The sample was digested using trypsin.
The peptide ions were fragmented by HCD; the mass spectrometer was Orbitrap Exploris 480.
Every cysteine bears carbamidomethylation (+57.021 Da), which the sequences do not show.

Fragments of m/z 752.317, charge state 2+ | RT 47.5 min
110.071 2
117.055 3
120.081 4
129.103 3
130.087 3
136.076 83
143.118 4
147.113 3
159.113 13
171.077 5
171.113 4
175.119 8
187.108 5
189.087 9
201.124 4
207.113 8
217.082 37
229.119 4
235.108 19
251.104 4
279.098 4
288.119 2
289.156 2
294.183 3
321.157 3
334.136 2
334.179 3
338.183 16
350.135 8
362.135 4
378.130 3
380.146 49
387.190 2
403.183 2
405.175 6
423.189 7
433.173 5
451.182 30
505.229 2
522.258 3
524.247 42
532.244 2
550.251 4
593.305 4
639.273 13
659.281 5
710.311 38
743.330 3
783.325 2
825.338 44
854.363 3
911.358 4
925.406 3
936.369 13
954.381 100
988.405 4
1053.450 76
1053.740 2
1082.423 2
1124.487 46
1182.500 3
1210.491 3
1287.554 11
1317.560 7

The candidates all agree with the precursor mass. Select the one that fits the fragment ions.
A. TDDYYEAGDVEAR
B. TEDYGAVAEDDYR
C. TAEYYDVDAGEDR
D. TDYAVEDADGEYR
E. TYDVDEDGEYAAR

TDYAVEDADGEYR, candidate D.

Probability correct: 99%
Fragment assignments: 175.119 is y1 | 338.183 is y2 | 524.247 is y4 | 639.273 is y5 | 710.311 is y6 | 825.338 is y7 | 954.381 is y8 | 1053.450 is y9 | 1124.487 is y10 | 1287.554 is y11 | 217.082 is b2 | 380.146 is b3 | 451.182 is b4 | 550.251 is b5 | 321.157 is y2-NH3 | 936.369 is y8-H2O | 362.135 is b3-H2O | 433.173 is b4-H2O | 532.244 is b5-H2O | 189.087 is a2 | 423.189 is a4 | 522.258 is a5 | 143.118 is int. AV-CO | 171.113 is int. AV | 201.124 is int. VE-CO | 207.113 is int. YA-CO | 229.119 is int. VE | 235.108 is int. YA | 251.104 is int. DY-CO | 279.098 is int. DY | 334.179 is int. YAV | 350.135 is int. DYA | 136.076 is imm. Y